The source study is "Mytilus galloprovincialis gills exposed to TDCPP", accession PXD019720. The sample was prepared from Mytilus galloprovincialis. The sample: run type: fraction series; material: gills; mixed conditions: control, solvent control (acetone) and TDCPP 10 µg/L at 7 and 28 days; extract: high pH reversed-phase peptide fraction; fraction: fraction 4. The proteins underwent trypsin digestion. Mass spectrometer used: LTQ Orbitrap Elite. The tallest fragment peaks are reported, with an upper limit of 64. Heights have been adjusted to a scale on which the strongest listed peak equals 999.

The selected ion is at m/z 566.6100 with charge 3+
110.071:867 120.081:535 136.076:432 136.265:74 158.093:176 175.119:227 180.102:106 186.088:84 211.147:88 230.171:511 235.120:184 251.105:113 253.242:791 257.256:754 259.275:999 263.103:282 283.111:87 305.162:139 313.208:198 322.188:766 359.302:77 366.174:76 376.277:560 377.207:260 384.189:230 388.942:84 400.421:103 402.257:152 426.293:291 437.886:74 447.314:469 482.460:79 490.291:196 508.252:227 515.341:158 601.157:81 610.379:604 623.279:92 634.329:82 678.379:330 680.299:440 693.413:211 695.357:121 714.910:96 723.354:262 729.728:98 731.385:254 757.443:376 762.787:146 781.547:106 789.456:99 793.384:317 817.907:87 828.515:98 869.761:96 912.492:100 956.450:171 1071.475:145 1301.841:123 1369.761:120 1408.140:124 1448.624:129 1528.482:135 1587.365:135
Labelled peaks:
- y1 +R, 175.119
- y2 +F, 322.188
- y4 +AD, 508.252
- y5 +D, 623.279
- y6 +G, 680.299
- y7 +I, 793.384
- y8 +Y, 956.450
- y9 +D, 1071.475
- b1 +[TMT6plex]-M[Oxidation], 377.207
- b2 +L, 490.291
- y1-NH3, 158.093
- y2-NH3, 305.162
- b2-CH4SO, 426.293
- b4-CH4SO, 678.379
- immonium H, 110.071
- immonium F, 120.081
- immonium Y, 136.076
- intact tag, 230.171
Proposed sequence: [TMT6plex]-M[Oxidation]LHDYIGDADFR
Certainty: 99%
Molecular formula: C72[13C]4H113N18[15N]O23S
Mass error: -0.0 ppm
Share of listed intensity explained: 39%
Cleavages seen: 10 of 11
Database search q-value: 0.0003
Organism: Mytilus galloprovincialis